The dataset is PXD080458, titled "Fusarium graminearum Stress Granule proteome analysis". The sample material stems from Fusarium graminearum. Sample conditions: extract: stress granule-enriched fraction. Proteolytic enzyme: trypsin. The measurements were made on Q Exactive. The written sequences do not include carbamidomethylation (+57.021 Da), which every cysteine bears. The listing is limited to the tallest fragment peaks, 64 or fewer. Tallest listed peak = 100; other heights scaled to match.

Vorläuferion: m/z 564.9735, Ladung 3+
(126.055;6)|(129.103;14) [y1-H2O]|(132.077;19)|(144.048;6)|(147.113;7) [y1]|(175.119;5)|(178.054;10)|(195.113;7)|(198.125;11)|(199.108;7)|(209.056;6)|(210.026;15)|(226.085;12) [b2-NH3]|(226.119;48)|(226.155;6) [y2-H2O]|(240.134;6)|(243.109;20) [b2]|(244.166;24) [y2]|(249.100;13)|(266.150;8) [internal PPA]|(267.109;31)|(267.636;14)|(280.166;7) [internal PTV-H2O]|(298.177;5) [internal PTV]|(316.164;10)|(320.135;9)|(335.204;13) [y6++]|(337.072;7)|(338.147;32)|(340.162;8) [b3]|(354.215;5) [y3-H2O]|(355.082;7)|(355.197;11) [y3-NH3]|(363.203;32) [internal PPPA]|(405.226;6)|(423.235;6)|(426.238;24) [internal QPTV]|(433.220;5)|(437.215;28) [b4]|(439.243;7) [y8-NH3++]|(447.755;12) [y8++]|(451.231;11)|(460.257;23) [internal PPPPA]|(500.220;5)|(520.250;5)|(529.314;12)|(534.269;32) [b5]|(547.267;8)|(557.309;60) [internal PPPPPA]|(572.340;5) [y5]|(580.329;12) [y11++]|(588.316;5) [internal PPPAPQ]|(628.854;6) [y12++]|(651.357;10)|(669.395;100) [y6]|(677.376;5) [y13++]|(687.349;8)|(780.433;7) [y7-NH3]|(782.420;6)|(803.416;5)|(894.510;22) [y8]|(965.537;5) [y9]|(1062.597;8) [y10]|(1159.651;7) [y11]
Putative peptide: NQPPPPPAPQPTVQPK (very strong)
Formula: C77H121N21O22
Monoisotopic mass: 1691.8995 Da
Matched intensity: 60%
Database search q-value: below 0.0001
Source protein: UDP-glucose 6-dehydrogenase (FUG_LOCUS72710, A0A2H3GBE5)
Species: Gibberella zeae
Order not shown by the fragments: N1-Q2, P9-Q10, T12-Q14